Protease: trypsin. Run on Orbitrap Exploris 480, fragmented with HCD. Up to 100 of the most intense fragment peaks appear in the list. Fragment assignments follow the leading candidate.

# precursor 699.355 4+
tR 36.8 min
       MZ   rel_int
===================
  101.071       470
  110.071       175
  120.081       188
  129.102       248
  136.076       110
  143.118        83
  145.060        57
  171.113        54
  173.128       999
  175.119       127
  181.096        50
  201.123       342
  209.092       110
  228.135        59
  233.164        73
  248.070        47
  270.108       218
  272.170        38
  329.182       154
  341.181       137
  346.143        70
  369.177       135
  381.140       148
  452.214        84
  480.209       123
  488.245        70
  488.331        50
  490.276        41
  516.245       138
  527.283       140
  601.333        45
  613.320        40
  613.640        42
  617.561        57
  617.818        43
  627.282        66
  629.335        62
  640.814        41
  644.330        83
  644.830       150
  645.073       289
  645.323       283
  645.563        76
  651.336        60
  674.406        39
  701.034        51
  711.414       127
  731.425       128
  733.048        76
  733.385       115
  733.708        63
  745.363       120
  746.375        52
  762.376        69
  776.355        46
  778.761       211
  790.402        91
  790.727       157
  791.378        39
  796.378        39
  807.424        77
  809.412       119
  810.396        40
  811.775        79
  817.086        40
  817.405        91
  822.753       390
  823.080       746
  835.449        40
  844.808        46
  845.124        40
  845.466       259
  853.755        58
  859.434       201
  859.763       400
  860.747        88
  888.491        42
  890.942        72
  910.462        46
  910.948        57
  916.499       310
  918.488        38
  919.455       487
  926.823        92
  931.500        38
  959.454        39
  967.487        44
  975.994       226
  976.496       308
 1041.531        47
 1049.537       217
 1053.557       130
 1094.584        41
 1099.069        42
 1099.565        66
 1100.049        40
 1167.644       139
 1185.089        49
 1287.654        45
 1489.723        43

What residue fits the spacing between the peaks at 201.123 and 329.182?
For a gap of 128.059, the match is glutamine (Q), with residue mass 128.059.

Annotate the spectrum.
{"101.071": "imm. Q", "110.071": "imm. H", "120.081": "imm. F", "136.076": "imm. Y", "143.118": "int(IG-CO)", "171.113": "int(IG)", "173.128": "a2", "175.119": "y1", "201.123": "b2", "228.135": "int(VQ)", "270.108": "int(PGD)", "329.182": "b3", "369.177": "int(PGDV)", "516.245": "int(PGDVF)", "527.283": "y9(2+)", "644.330": "y11(2+)", "644.830": "b12-NH3(2+)", "674.406": "y5", "731.425": "y6", "733.048": "y19(3+)", "733.385": "y19(3+)+i", "745.363": "y13(2+)", "790.402": "y21(3+)", "809.412": "y14(2+)", "822.753": "y22(3+)", "823.080": "y22(3+)+i", "845.466": "y7", "890.942": "y15(2+)", "910.462": "y16-H2O(2+)", "910.948": "y16-NH3(2+)", "916.499": "y8", "919.455": "y16(2+)", "967.487": "y17-NH3(2+)", "975.994": "y17(2+)", "976.496": "y17(2+)+i", "1049.537": "y18(2+)", "1053.557": "y9", "1099.069": "y19(2+)", "1099.565": "y19(2+)+i", "1185.089": "y21(2+)", "1287.654": "y11", "1489.723": "y13"}

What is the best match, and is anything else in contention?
{"TVQPGDVFIGYKSDSFHANGWSLIR": 0.99}

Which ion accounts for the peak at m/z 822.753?
It is y22(3+) at m/z 822.753: the last 22 residues (PGDVFIGYKSDSFHANGWSLIR), charge 3+.

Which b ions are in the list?
b2 and b3.

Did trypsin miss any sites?
1 (after K12).